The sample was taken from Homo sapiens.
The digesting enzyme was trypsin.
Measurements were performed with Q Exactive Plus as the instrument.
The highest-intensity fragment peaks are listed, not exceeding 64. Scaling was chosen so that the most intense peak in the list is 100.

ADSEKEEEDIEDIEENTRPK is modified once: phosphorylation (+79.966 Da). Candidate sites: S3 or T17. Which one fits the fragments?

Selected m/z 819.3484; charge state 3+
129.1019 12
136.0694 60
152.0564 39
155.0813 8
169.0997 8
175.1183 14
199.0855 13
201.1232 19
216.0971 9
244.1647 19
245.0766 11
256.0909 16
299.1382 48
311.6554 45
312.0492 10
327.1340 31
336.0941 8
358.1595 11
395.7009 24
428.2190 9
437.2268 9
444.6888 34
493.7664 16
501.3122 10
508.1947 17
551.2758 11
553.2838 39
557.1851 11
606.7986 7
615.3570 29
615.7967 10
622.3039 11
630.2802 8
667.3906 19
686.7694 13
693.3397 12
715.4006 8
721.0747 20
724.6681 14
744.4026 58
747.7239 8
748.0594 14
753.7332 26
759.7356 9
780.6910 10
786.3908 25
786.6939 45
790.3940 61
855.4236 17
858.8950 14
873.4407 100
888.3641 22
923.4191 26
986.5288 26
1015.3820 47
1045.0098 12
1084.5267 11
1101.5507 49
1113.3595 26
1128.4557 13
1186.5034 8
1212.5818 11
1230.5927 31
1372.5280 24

y6 at 744.4026, y7 at 873.4407 and y9 at 1101.5507 can be matched with the modification on S3, but not with it on T17. Modified at S3: ADS(ph)EKEEEDIEDIEENTRPK.

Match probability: 0.99
Peak labels: y2 at 244.1647; y4 at 501.3122; y5 at 615.3570; y6 at 744.4026; y7 at 873.4407; y7^2+ at 437.2268; y8 at 986.5288; y8^2+ at 493.7664; y9 at 1101.5507; y9^2+ at 551.2758; y10 at 1230.5927; y10^2+ at 615.7967; y14^2+ at 858.8950; y15^2+ at 923.4191; b9 at 1113.3595; b9^2+ at 557.1851; y1-H2O at 129.1019; y7-H2O at 855.4236; y7-H2O^2+ at 428.2190; y9-NH3 at 1084.5267; y10-H2O at 1212.5818; y10-H2O^2+ at 606.7986; b3-H3PO4 at 256.0909; b9-H3PO4 at 1015.3820; b9-H3PO4^2+ at 508.1947; b10-H3PO4 at 1128.4557; b12-H3PO4 at 1372.5280; b12-H3PO4^2+ at 686.7694; parent-H3PO4^3+ at 786.6939; internal-NT at 216.0971; internal-ED at 245.0766; internal-EDI at 358.1595